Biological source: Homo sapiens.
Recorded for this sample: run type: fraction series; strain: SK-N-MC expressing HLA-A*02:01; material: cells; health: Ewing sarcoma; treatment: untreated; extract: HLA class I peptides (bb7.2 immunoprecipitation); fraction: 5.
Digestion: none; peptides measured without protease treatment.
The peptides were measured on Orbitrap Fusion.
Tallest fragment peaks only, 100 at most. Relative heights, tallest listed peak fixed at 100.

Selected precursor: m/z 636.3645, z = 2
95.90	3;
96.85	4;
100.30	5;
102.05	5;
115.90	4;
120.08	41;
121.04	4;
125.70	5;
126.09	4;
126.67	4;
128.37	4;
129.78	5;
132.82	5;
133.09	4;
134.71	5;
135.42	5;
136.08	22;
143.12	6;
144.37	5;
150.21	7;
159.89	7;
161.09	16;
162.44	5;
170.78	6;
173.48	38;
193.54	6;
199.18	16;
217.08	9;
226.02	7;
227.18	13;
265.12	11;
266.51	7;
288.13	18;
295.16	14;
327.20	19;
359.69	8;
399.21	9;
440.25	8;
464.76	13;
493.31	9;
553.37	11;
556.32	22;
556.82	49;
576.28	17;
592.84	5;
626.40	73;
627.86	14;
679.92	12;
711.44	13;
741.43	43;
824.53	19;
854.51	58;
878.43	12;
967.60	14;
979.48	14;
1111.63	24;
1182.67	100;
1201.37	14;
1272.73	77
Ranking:
  ILGGVISAISEAAA | 90%
Modifications: none
Molecular formula: C56H98N14O19
Precursor error: +0.9 ppm
Bond coverage: 6 of 13
Protein: Calpain small subunit 1 (CAPNS1, P04632)
Protein positions: 61-74
Neutral mass: 1270.714 Da
Order taken from the database: G3-I6, S7-A8, S10-A12
Annotated peaks: {"1182.67": "b13", "1111.63": "b12", "824.53": "b9", "327.20": "internal LGGV", "199.18": "a2", "161.09": "y2", "711.44": "b8", "227.18": "b2", "553.37": "b6", "102.05": "imm(E)"}